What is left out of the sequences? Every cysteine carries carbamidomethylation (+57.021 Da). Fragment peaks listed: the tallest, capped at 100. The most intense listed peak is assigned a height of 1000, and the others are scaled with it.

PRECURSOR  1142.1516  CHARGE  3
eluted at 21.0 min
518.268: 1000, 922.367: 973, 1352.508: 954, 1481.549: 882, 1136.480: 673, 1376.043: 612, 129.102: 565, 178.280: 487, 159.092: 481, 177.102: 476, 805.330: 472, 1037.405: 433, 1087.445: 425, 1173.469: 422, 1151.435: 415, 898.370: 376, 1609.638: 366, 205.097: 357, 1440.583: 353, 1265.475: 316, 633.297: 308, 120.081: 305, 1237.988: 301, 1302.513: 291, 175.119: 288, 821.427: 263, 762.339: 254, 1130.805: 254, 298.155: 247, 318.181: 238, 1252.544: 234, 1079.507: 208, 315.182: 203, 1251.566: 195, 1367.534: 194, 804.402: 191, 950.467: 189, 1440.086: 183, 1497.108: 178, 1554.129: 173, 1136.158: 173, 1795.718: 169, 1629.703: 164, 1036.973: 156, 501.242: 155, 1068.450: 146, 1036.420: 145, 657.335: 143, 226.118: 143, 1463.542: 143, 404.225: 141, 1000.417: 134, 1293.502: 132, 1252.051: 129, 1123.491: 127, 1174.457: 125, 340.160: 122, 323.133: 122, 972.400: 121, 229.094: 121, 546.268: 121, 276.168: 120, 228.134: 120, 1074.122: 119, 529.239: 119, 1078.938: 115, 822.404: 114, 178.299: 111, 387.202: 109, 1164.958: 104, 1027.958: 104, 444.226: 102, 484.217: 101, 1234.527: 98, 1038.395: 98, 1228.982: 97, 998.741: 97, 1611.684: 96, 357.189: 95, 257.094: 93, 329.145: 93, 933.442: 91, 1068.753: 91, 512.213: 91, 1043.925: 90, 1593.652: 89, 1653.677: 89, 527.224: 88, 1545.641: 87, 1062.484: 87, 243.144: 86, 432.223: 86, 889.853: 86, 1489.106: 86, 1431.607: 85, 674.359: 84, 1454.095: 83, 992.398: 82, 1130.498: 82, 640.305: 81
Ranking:
1. GFLNNKFEEGDSSGFWKESNNDCEDNQTR | 99%
Modified residues: only the fixed ones
Molecular formula: C143H206N42O55S
Calculated monoisotopic mass: 3423.4334 Da
Matched intensity: 82%
Cleavages seen: 25 of 28
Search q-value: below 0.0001
Organism: Mus musculus
Order not fixed by the main ion series: G1-F2, G10-D11, G14-F15
Interpreted peaks:
imm(F) 120.081
imm(W) 159.092
y1 175.119
a2 177.102
b2 205.097
LN internal 228.134
NN internal 229.094
NK internal 243.144
y2 276.168
WK internal 315.182
b3 318.181
NNK internal 357.189
y3-NH3 387.202
y3 404.225
b4 432.223
WKE internal 444.226
y4-NH3 501.242
y4 518.268
b5-NH3 529.239
b5 546.268
y5 633.297
b6-NH3 657.335
b6 674.359
y6 762.339
b7-NH3 804.402
y13++ 805.330
b7 821.427
y14-NH3++ 889.853
y14++ 898.370
y7 922.367
b8-NH3 933.442
b8 950.467
y16++ 1000.417
b18-H2O++ 1027.958
y26+++ 1036.420
b18++ 1036.973
y8 1037.405
y17++ 1043.925
b9-NH3 1062.484
y27+++ 1074.122
y18-NH3++ 1078.938
b9 1079.507
y18++ 1087.445
prec-H2O+++ 1136.158
prec-NH3+++ 1136.480
y9 1151.435
y20-NH3++ 1164.958
y20++ 1173.469
y21-H2O++ 1228.982
b11-NH3 1234.527
y21++ 1237.988
b11 1251.566
b22++ 1252.051
b22++ M+1 1252.544
y10 1265.475
y22-H2O++ 1293.502
y22++ 1302.513
y11 1352.508
y23-NH3++ 1367.534
y23++ 1376.043
y24++ 1440.086
y24++ M+1 1440.583
b25++ 1454.095
y12-H2O 1463.542
y12 1481.549
y25++ 1497.108
y26-NH3++ 1545.641
y26++ 1554.129
y13 1609.638
b15-H2O 1611.684
b15 1629.703
y14 1795.718

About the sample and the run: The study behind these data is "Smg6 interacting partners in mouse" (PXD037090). Biological source: Mus musculus. Experimental condition: material: chromatoid body from testis; genotype: Smg6 germ-cell conditional knockout (Ngn3-Cre); extract: DDX4 immunoprecipitation (chromatoid body isolation). Cleaved with trypsin. Tandem mass spectra were obtained on LTQ Orbitrap Elite by means of HCD fragmentation.